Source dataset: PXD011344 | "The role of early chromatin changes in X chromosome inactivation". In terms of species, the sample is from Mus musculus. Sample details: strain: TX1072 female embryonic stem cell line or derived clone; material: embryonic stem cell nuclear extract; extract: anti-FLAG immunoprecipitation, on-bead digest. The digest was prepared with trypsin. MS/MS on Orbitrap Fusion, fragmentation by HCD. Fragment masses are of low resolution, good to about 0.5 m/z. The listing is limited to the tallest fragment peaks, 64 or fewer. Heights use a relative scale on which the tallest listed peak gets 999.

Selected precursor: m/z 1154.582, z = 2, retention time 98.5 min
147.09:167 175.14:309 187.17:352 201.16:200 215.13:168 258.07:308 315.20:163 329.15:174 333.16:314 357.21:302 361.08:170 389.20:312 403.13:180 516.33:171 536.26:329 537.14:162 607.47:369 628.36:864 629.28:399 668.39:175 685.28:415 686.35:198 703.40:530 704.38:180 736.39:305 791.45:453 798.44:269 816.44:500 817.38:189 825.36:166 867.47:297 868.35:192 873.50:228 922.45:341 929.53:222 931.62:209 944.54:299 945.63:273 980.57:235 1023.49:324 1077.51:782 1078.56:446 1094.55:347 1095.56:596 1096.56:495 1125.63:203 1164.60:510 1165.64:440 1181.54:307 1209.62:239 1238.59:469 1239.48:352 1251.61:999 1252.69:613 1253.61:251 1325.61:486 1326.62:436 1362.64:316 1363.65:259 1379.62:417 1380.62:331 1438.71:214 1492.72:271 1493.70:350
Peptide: TSSVEQAILQSSPIMEAFGNAK (high, 99%)
PTMs: none | Formula: C99H162N26O35S | Intensity explained: 48% | Bond coverage: 13 of 21 | Neutral mass: 2307.149 Da | Stretches of unproven order: T1-A7, G19-A21
Fragment assignments: y1 147.09, y4 389.20, y5 536.26, y6 607.47, y7 736.39, y8 867.47, y9 980.57, y10 1077.51, y11 1164.60, y12 1251.61, y13 1379.62, y14 1492.72, b7 703.40, b8 816.44, b9 929.53, y2-NH3 201.16, y3-NH3 315.20, b3-H2O 258.07, b4-H2O 357.21, b7-H2O 685.28, b8-H2O 798.44, b7 M+1 704.38, b8 M+1 817.38, y8 M+1 868.35, y10 M+1 1078.56, y11 M+1 1165.64, y12 M+1 1252.69, y13 M+1 1380.62